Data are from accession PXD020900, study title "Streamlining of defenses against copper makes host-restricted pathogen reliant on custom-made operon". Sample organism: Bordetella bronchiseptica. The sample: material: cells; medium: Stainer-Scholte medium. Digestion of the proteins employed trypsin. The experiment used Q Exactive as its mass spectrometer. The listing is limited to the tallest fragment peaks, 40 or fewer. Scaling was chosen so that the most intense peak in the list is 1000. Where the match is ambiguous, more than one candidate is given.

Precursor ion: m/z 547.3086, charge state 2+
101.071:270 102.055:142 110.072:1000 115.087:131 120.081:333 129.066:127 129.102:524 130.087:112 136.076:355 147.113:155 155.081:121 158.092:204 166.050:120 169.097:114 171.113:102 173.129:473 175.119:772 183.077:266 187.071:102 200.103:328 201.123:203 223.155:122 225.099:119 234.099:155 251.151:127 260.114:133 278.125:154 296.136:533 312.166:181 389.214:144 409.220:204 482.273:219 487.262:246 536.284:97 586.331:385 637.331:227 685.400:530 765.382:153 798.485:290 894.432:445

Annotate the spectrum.
175.119 y1 +R | 487.262 y5 | 586.331 y6 +V | 685.400 y7 +V | 798.485 y8 +L | 296.136 b3 +GTH | 409.220 b4 +L | 158.092 y1-NH3 | 312.166 y3-NH3 | 278.125 b3-H2O | 155.081 PG internal | 223.155 HL-CO internal | 251.151 HL internal | 110.072 immonium H

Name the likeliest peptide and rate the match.
GTHLVVGTPGR, confident

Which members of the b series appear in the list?
b3 and b4.

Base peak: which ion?
Identity of m/z 110.072: immonium H - the immonium ion of histidine.

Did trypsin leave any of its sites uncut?
Missed sites: 0.